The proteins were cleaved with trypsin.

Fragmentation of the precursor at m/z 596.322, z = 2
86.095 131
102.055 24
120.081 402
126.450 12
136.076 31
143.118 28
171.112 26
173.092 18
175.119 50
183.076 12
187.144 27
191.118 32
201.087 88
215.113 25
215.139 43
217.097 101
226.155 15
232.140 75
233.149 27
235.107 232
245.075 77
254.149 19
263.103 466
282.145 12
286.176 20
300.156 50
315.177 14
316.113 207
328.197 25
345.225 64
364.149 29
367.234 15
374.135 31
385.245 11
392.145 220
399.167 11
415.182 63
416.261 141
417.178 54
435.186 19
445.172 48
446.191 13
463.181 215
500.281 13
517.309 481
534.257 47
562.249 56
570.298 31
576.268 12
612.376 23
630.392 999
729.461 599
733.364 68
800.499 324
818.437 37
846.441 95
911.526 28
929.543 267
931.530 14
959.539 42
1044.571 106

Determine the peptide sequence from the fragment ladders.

The precursor is at m/z 596.322, its charge is 2+, and its neutral mass is 1190.629 Da.

With water plus a proton (19.018) as the starting point, the y ladder from the C-terminus reads:
y1 175.119: +156.101 = R
y2 232.140: +57.021 = G
y3 345.225: +113.085 = L/I
y4 416.261: +71.036 = A
y5 517.309: +101.048 = T
y6 630.392: +113.083 = L/I
y7 729.461: +99.069 = V
y8 800.499: +71.038 = A
y9 929.543: +129.044 = E
y10 1044.571: +115.028 = D
Gap from the last y ion to MH+: 147.07 = F

Start at 1.007 (a proton) and follow the b series from the N-terminus:
b2 263.103: +262.096 = possibly D + F, or M + M
b3 392.145: +129.042 = E
b4 463.181: +71.036 = A
b5 562.249: +99.068 = V

The peptide matched here is FDEAVITALGR; its mass is calculated as 1190.630 Da. These steps cannot tell L from I.

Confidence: very strong, 99%
Annotation: {"630.392": "y6", "729.461": "y7", "517.309": "y5", "263.103": "b2", "120.081": "immonium F", "800.499": "y8", "929.543": "y9", "235.107": "a2", "392.145": "b3", "463.181": "b4", "316.113": "DEA internal", "416.261": "y4", "86.095": "immonium L/I", "1044.571": "y10", "201.087": "EA internal", "245.075": "DE internal", "232.140": "y2", "345.225": "y3", "415.182": "DEAV internal", "562.249": "b5", "300.156": "EAV internal", "175.119": "y1", "445.172": "b4-18", "534.257": "a5", "215.139": "IT internal", "374.135": "b3-18", "364.149": "a3", "143.118": "AV-28 internal", "911.526": "y9-18", "187.144": "IT-28 internal", "171.112": "AV internal", "328.197": "y3-17", "215.113": "y2-17", "102.055": "immonium E", "612.376": "y6-18", "286.176": "ITA internal", "435.186": "a4", "173.092": "TA internal", "500.281": "y5-17", "282.145": "EAV-18 internal", "183.076": "EA-18 internal", "385.245": "AVIT internal"}